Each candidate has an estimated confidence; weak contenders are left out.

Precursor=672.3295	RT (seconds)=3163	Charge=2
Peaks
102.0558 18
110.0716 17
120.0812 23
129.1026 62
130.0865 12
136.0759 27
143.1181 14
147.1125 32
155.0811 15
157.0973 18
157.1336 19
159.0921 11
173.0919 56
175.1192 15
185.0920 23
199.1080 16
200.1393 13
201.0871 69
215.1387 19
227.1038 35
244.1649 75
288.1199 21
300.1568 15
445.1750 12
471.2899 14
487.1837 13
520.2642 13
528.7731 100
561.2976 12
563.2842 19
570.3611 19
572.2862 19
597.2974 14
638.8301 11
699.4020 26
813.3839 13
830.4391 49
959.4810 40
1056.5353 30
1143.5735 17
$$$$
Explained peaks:
y1+	147.11
y2+	244.16
y4+	471.29
y5+	570.36
y6+	699.40
y7+	830.44
y8+	959.48
y9+	1056.54
y9++	528.77
y10+	1143.57
y10++	572.29
b2+	201.09
b3+	288.12
y1-H2O+	129.10
y1-NH3+	130.09
y9-NH3++	520.26
y10-H2O++	563.28
a2+	173.09
internal SP-CO	157.10
internal SP	185.09
internal PE-CO	199.11
internal PE	227.10
internal SPEM	445.18
internal PEME	487.18
imm E	102.06
Rank 1: AESPEMEVNLPK, 99%
Precursor mass error: +0.4 ppm | Cleavages seen: 9 of 11 | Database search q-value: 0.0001 | Protein's organism: Mus musculus

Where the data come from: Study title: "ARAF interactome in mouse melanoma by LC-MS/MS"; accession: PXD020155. Biological source: Mus musculus. The study asks which proteins bind ARAF in NRAS-mutated mouse melanoma cells. Endogenous ARAF was immunoprecipitated from ARAF-only cells (BRAF and CRAF double knockout, 5 replicates) and from control cells with shRNA knockdown of ARAF (4 replicates). The immune complexes were compared by label-free quantitative LC-MS/MS. The sample: strain: NRAS-mutated mouse melanoma cells; material: cultured melanoma cells; medium: HAM F-12 with 10% fetal bovine serum; extract: anti-ARAF immunoprecipitation, on-bead tryptic digest. The enzyme used for digestion was trypsin. Setup: Q Exactive HF-X, HCD.